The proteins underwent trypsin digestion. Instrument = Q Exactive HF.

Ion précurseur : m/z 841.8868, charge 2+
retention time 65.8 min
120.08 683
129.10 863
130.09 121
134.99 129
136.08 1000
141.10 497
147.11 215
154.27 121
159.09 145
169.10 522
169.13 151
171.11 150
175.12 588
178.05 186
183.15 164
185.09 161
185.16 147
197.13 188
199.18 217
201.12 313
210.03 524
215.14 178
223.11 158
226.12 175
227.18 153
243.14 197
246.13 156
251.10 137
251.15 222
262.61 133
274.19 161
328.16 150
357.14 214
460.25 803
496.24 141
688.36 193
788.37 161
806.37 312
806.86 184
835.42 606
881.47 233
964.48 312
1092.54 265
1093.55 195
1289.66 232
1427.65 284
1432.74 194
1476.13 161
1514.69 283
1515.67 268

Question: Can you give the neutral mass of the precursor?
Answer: It is 1681.759 Da, since (m/z − 1.00728) × 2 gives that value.

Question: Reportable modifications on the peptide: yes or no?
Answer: Yes, it bears deamidation on N11.

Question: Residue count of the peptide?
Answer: Residues: 15.

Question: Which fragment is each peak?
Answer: imm(F) at 120.08, imm(Y) at 136.08, a2 at 141.10, b2 at 169.10, y1 at 175.12, int(PS) at 185.09, y2 at 274.19, int(PSGD) at 357.14, y4 at 460.25, y6 at 688.36, y14²⁺ at 806.37, y7 at 835.42, y8 at 964.48, y9 at 1092.54, y12 at 1427.65, y13 at 1514.69

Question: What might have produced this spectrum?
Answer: APSGDYQEFLN(deam)GEVR [98%]

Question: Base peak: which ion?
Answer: Identity of m/z 136.08: imm(Y) - the immonium ion of tyrosine.

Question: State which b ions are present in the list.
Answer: b2.